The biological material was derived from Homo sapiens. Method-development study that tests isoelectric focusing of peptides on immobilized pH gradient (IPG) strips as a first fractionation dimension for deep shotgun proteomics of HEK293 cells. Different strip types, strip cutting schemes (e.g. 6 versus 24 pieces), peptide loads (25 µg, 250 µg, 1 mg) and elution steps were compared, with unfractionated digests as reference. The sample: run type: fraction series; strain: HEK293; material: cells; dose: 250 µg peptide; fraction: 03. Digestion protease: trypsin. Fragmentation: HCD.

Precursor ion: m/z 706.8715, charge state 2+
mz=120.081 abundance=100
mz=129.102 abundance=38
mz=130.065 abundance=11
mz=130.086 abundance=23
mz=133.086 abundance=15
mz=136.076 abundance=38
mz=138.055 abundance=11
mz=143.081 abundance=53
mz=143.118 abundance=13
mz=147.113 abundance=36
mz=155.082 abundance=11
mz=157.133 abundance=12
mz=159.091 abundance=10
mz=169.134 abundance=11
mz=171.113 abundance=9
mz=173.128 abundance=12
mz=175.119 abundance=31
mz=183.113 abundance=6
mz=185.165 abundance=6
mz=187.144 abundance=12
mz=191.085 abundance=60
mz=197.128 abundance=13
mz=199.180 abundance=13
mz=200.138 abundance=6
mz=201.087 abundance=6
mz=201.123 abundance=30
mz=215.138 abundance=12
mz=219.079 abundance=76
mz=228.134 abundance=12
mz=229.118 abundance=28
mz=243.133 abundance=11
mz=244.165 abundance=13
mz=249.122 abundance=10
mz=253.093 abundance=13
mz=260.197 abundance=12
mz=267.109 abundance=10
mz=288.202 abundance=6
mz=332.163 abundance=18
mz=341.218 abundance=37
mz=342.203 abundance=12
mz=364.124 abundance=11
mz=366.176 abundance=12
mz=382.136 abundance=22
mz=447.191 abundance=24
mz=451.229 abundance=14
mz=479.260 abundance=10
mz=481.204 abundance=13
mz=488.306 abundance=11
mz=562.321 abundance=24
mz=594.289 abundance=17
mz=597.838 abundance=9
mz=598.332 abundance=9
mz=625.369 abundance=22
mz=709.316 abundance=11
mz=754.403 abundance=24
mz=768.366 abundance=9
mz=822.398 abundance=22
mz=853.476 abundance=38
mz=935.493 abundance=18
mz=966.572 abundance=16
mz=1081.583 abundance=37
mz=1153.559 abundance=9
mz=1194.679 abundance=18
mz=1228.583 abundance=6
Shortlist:
1. SMLDIVEHDLLK: 99%
Mods: none
Formula: C62H105N15O20S
Calculated mass: 1411.7381 Da
Precursor mass error: -6.8 ppm
Cleavages seen: 9 of 11
Order not fixed by the main ion series: S1-M2, D9-L10
Peaks accounted for: {"219.079": "b2", "191.085": "a2", "129.102": "y1-H2O", "853.476": "y7", "1081.583": "y9", "147.113": "y1", "447.191": "b4", "754.403": "y6", "130.086": "y1-NH3", "625.369": "y5", "382.136": "int(EHD)", "1194.679": "y10", "332.163": "b3", "966.572": "y8", "481.204": "int(VEHD)", "366.176": "int(VEH)", "260.197": "y2", "342.203": "int(LDI)", "364.124": "int(EHD-H2O)", "488.306": "y4", "479.260": "int(IVEH)", "597.838": "y10^2", "1153.559": "b10"}